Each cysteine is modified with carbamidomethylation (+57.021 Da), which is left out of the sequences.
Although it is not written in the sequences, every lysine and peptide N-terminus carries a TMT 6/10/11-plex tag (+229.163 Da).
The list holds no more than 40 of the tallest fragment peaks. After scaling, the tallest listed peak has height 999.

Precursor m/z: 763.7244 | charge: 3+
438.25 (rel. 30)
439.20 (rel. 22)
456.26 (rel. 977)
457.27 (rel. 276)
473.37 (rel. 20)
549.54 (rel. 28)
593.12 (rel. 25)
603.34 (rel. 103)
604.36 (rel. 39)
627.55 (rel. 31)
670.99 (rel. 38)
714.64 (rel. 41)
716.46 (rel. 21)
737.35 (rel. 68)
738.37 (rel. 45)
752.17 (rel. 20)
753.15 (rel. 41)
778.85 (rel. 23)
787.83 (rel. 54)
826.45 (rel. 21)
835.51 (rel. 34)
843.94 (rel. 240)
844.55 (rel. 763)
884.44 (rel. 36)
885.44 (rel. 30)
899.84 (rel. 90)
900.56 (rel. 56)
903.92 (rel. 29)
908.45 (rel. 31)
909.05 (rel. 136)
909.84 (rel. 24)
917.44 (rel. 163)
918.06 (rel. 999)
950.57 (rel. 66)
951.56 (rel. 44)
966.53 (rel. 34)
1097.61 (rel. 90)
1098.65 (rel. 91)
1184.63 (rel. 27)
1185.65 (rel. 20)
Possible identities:
1) SASSTSSLFSSSSQLFPPSR - 90%
Modifications: only the fixed ones
Formula: C96[13C]4H158N25[15N]O35
Theoretical neutral mass: 2288.1487 Da
Protein: Pumilio homolog 2 (PUM2, Q8TB72)
Residues: 675-694
Residues the ladder does not order: S1-L8, P17-R20
Peak identities: 438.25 y4-H2O, 456.26 y4, 603.34 y5, 604.36 y5 13C, 716.46 y6, 826.45 y7-H2O, 843.94 b15^2+, 844.55 y7, 917.44 b16^2+, 950.57 b8, 1097.61 b9, 1184.63 b10, 1185.65 b10 13C

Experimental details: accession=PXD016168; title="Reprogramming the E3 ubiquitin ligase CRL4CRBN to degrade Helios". Species of origin: Homo sapiens. The proteins had been digested by trypsin. Fragmentation was carried out by CID, with Orbitrap Fusion Lumos as the instrument. Fragment masses are of low resolution, good to about 0.5 m/z.